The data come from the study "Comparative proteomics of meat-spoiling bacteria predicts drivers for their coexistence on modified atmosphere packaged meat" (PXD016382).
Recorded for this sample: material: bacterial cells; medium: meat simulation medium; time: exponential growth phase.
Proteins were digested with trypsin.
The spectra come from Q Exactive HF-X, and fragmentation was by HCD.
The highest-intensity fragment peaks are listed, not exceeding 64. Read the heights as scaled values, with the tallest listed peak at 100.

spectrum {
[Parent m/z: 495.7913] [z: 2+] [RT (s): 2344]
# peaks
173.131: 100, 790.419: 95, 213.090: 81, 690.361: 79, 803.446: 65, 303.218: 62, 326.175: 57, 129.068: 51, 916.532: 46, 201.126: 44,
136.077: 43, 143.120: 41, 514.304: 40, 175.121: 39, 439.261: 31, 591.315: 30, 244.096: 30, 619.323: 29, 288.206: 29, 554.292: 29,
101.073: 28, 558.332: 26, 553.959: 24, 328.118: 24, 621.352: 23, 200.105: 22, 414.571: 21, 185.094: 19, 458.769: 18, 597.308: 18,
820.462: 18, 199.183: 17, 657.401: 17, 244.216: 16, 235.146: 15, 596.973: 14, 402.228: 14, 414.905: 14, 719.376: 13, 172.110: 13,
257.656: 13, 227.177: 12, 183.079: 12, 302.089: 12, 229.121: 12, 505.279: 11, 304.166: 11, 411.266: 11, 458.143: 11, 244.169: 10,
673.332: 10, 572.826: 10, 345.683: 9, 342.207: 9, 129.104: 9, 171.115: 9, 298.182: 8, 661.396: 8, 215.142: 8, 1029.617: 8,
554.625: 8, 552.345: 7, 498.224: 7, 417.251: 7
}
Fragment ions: 129.104 = y1-H2O, 136.077 = immonium Y, 143.120 = a2, 171.115 = b2, 244.169 = y2, 402.228 = y7-NH3++, 458.769 = y8-NH3++, 514.304 = b5-H2O, 558.332 = y5, 657.401 = y6, 803.446 = y7-NH3, 820.462 = y7, 916.532 = y8-NH3
Peptide call: GIYVVNTPK
Chance of being right: 95%
Calculated mass: 989.5546 Da; Mass error: +13.6 ppm; Measured neutral mass: 989.568 Da